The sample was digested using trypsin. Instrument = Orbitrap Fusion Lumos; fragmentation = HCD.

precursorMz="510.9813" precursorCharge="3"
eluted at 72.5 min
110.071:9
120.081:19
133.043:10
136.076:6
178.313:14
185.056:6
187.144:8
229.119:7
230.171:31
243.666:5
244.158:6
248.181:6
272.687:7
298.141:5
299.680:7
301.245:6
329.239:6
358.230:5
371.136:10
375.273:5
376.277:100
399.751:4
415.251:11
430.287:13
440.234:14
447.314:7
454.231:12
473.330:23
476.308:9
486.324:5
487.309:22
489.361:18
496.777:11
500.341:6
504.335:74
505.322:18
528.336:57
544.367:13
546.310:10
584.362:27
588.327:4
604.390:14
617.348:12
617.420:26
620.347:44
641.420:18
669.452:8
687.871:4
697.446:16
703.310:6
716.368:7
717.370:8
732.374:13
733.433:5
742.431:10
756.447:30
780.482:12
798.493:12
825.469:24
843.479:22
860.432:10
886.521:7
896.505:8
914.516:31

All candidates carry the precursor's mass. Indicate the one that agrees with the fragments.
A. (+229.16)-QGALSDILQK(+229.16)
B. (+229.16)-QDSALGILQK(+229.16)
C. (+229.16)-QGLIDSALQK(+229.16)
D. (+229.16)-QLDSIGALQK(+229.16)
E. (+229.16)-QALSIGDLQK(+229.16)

C.

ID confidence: confident
Matched peaks:
376.28  y1
504.34  y2
617.42  y3
358.23  b1
415.25  b2
528.34  b3
641.42  b4
756.45  b5
843.48  b6
914.52  b7
486.32  y2-H2O
487.31  y2-NH3
244.16  y2-NH3++
825.47  b6-H2O
896.51  b7-H2O
500.34  a3
886.52  a7
229.12  internal ID
230.17  tag ion
Probable second peptide in the scan: (+229.16)-SLPGITIDEK(+229.16) (3+, m/z 510.98): b2 430.29, y2 505.32, b4 584.36, y3 620.35, b5 697.45, y4 733.43, b6 798.49